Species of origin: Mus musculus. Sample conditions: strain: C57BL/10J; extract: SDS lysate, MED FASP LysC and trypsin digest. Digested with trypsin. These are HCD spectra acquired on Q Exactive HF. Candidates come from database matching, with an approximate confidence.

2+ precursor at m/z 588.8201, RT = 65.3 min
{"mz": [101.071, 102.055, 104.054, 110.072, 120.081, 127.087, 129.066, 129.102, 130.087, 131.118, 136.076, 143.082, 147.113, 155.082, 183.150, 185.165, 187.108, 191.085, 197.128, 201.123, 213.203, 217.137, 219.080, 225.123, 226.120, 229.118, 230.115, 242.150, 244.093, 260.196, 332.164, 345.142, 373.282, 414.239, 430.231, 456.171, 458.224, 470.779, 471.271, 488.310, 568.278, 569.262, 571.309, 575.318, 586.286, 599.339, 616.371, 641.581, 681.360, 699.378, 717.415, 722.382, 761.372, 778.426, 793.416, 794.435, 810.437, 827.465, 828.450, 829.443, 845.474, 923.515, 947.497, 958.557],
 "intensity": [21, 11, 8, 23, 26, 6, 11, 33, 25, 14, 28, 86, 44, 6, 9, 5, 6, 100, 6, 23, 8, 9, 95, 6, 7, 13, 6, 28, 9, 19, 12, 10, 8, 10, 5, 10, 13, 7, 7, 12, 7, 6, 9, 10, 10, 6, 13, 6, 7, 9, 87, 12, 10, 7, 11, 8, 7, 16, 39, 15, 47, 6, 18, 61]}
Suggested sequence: SMLQTQDIIK (almost certain)
PTMs: none; Explained intensity: 64%; Backbone bonds with an ion: 8 of 9; From protein: Delta(3,5)-Delta(2,4)-dienoyl-CoA isomerase, mitochondrial (Ech1, O35459); Observed mass: 1175.626 Da; Order taken from the database: S1-M2
Peak annotations: 147.11 -> y1+; 260.20 -> y2+; 373.28 -> y3+; 488.31 -> y4+; 616.37 -> y5+; 717.42 -> y6+; 845.47 -> y7+; 958.56 -> y8+; 219.08 -> b2+; 332.16 -> b3+; 129.10 -> y1-H2O+; 130.09 -> y1-NH3+; 599.34 -> y5-NH3+; 827.47 -> y7-H2O+; 828.45 -> y7-NH3+; 414.24 -> y7-H2O++; 470.78 -> y8-H2O++; 471.27 -> y8-NH3++; 191.09 -> a2+; 201.12 -> internal-DI-CO; 229.12 -> internal-DI; 230.12 -> internal-QT; 242.15 -> internal-LQ; 244.09 -> internal-QD; 345.14 -> internal-TQD; 458.22 -> internal-TQDI; 101.07 -> imm(Q); 104.05 -> imm(M)